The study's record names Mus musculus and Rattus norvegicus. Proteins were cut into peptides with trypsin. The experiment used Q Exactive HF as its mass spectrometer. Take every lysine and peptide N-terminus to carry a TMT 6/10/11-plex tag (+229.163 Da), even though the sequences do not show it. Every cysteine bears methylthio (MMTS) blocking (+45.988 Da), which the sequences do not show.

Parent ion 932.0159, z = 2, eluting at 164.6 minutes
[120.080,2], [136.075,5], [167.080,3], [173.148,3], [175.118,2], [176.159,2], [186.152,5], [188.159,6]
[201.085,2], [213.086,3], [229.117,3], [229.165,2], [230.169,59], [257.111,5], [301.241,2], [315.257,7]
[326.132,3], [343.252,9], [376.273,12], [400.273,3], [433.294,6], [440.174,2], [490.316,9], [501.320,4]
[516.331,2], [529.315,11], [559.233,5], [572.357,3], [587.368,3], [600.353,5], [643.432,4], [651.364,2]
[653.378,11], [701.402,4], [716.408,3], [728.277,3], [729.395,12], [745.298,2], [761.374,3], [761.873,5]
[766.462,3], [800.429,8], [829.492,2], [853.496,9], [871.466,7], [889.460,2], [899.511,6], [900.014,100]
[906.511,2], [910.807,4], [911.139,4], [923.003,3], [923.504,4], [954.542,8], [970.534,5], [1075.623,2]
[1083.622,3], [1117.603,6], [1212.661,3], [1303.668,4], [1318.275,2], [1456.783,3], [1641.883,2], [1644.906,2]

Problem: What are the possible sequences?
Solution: IGEAEAAVIEAM[Oxidation]GK
Estimated confidence: firm, 99%

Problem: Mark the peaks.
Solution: 376.273 is y(1), 433.294 is y(2), 651.364 is y(4), 343.252 is b(1), 400.273 is b(2), 529.315 is b(3), 600.353 is b(4), 729.395 is b(5), 800.429 is b(6), 871.466 is b(7), 970.534 is b(8), 1083.622 is b(9), 1212.661 is b(10), 516.331 is y(3)-CH4SO, 587.368 is y(4)-CH4SO, 716.408 is y(5)-CH4SO, 829.492 is y(6)-CH4SO, 1117.603 is y(9)-NH3, 1456.783 is y(13)-CH4SO, 315.257 is a(1), 501.320 is a(3), 572.357 is a(4), 701.402 is a(5), 900.014 is prec-CH4SO++, 923.003 is prec-H2O++, 923.504 is prec-NH3++, 230.169 is cleaved tag

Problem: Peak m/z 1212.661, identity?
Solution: The ion at m/z 1212.661 is b(10), corresponding to the first 10 residues (IGEAEAAVIE), charge 1+.